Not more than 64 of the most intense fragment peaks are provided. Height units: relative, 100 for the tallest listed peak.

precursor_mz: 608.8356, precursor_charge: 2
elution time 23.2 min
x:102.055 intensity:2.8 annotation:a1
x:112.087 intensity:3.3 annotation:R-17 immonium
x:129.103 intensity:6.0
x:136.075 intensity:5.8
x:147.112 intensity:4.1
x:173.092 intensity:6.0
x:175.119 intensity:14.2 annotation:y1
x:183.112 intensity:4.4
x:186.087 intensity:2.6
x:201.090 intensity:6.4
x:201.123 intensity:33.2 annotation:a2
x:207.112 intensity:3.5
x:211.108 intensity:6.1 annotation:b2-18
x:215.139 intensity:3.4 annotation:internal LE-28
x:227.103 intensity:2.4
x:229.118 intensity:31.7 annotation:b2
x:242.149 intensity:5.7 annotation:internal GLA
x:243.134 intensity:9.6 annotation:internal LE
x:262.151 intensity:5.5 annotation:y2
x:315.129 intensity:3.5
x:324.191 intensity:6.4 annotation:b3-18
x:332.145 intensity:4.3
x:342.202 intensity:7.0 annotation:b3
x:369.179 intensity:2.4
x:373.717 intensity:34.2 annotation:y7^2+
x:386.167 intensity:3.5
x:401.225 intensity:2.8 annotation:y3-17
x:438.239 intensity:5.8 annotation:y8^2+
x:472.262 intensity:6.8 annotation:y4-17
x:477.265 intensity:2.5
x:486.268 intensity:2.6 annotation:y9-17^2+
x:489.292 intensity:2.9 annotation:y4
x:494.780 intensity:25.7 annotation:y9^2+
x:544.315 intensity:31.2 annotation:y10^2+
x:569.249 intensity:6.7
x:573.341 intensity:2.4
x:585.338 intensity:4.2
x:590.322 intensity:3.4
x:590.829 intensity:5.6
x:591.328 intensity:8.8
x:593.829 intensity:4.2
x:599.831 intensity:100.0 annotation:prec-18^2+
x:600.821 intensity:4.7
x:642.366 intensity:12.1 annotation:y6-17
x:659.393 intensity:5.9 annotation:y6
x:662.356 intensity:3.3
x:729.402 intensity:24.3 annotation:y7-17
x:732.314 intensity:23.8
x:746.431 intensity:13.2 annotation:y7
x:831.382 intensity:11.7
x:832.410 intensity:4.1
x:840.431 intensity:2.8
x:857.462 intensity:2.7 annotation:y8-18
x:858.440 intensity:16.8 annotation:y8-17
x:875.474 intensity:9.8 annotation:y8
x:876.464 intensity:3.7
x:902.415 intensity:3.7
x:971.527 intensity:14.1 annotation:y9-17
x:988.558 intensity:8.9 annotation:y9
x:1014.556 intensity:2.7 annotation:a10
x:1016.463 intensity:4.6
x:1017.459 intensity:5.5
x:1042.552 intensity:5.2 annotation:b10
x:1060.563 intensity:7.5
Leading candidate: EVLESGLARSR
ID confidence: almost certain
Modifications: none
Chemical formula: C50H89N17O18
Explained intensity: 73%
Order not fixed by the main ion series: G6-L7, A8-R9

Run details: Conditions of this sample: run type: standard. Fragmented using HCD. Sample: chemically synthesised peptides.